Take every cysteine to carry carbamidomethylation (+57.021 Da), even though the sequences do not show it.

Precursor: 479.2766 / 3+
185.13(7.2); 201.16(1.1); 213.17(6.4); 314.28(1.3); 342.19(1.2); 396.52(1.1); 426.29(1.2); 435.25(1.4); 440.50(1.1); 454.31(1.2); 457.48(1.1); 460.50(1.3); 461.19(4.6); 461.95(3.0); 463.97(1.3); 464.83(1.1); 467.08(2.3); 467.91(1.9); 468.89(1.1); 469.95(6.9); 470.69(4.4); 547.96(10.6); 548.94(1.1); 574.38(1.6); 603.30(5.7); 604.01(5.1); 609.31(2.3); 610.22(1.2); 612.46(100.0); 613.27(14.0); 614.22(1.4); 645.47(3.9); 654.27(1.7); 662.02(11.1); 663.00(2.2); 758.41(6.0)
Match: LVEGVEEILHIGK (0.99)
Cleavages seen: 5 of 12; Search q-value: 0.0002; Protein: Phospholipase D (KP509_21G083200, A0A8T2SBY7); Residues whose order the peaks leave open: G4-V5, E6-G12
Interpreted peaks:
612.46: y11^2+
662.02: y12^2+
547.96: y10^2+
185.13: a2
469.95: y8^2+
213.17: b2
603.30: y11-18^2+
645.47: b12^2+
609.31: b6-18
610.22: b6-18 M+1

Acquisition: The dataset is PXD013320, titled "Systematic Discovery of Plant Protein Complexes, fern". Derived from Ceratopteris richardii. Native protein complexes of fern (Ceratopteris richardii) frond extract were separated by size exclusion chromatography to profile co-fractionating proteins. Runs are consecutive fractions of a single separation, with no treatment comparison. The sample: run type: fraction series; material: frond extract; extract: native extract, size exclusion chromatography. Enzyme: trypsin. Data were collected on Orbitrap Fusion. Fragment masses are of low resolution, good to about 0.5 m/z.